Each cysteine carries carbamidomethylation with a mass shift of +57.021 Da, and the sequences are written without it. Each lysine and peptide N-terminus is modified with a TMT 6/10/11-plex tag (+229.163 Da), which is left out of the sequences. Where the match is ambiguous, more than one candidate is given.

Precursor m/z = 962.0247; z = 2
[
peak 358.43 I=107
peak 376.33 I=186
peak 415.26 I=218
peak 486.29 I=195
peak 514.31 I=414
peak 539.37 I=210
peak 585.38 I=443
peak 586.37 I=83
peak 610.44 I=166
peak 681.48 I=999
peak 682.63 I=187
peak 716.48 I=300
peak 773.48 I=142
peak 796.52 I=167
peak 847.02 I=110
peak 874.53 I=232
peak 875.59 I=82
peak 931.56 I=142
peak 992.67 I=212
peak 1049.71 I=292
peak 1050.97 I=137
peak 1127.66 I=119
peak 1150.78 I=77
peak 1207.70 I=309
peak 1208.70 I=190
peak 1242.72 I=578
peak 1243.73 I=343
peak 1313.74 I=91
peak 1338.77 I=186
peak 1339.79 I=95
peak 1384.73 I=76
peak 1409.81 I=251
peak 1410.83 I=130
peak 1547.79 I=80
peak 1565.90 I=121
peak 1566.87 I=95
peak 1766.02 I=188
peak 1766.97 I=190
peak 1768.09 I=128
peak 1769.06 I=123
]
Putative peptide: QGVAMGTGPVDAAYK - very strong
Modified residues: only the fixed ones
Formula: C79[13C]8H141N19[15N]2O25S
Intensity explained: 90%
Cleavages seen: 13 of 14
Precursor neutral mass: 1922.035 Da
Assignments:
m/z 358.43: b1
m/z 376.33: y1
m/z 415.26: b2
m/z 486.29: a3
m/z 514.31: b3
m/z 539.37: y2
m/z 585.38: b4
m/z 586.37: b4 M+1
m/z 610.44: y3
m/z 681.48: y4
m/z 682.63: y4 M+1
m/z 716.48: b5
m/z 773.48: b6
m/z 796.52: y5
m/z 874.53: b7
m/z 875.59: b7 M+1
m/z 931.56: b8
m/z 992.67: y7
m/z 1049.71: y8
m/z 1127.66: b10
m/z 1150.78: y9
m/z 1207.70: y10
m/z 1208.70: y10 M+1
m/z 1242.72: b11
m/z 1243.73: b11 M+1
m/z 1313.74: b12
m/z 1338.77: y11
m/z 1339.79: y11 M+1
m/z 1384.73: b13
m/z 1409.81: y12
m/z 1410.83: y12 M+1
m/z 1547.79: b14
m/z 1565.90: y14
m/z 1566.87: y14 M+1

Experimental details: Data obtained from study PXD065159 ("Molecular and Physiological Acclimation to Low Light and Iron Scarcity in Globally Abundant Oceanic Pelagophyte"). The sample under study is from Pelagomonas calceolata. The sample: strain: CCMP1756; material: cells; medium: Aquil synthetic seawater; mixed conditions: iron replete, deplete and resupply at high and low light, day and night, plus pooled reference; fraction: 9. The proteins were cleaved with trypsin. The instrument was LTQ Orbitrap Velos, and the fragmentation method was CID. Fragment tolerance: 0.5 m/z.